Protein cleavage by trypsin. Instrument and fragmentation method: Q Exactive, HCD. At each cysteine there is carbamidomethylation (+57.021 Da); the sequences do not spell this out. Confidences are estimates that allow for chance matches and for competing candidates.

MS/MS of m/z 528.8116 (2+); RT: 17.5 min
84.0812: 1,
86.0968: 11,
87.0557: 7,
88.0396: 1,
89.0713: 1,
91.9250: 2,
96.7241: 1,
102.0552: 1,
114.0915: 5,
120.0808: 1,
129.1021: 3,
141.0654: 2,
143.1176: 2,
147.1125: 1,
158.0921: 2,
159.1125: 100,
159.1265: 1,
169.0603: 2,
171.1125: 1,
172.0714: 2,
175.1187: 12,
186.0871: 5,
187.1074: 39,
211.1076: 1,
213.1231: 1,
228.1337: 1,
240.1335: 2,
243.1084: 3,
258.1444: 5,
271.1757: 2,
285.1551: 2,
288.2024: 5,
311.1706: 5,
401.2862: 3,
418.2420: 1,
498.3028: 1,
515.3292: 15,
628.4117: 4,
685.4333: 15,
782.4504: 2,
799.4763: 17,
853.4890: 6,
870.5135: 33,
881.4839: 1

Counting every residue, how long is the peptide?
10 residues long.

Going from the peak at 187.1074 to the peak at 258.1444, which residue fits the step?
The gap comes to 71.0370. The residue that fits is alanine (A), residue mass 71.0371.

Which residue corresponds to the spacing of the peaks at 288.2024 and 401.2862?
The difference is 113.0838, which corresponds to leucine or isoleucine (L/I), residue mass 113.0841.

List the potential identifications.
SVANGINIIR
Chance of being right: 99%

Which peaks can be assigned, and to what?
L/I immonium 86.0968; N immonium 87.0557; VA-CO internal 143.1176; y1-NH3 158.0921; a2 159.1125; VA internal 171.1125; NG internal 172.0714; y1 175.1187; AN internal 186.0871; b2 187.1074; IN internal 228.1337; b3-H2O 240.1335; ANG internal 243.1084; b3 258.1444; y2-NH3 271.1757; VAN internal 285.1551; y2 288.2024; y3 401.2862; y4-NH3 498.3028; y4 515.3292; y5 628.4117; y6 685.4333; y7-NH3 782.4504; y7 799.4763; y8-NH3 853.4890; y8 870.5135

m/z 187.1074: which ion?
The ion at m/z 187.1074 is b2, corresponding to the first 2 residues (SV), charge 1+.

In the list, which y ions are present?
y1, y2, y3, y4, y5, y6, y7 and y8.

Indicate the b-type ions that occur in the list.
b2 and b3.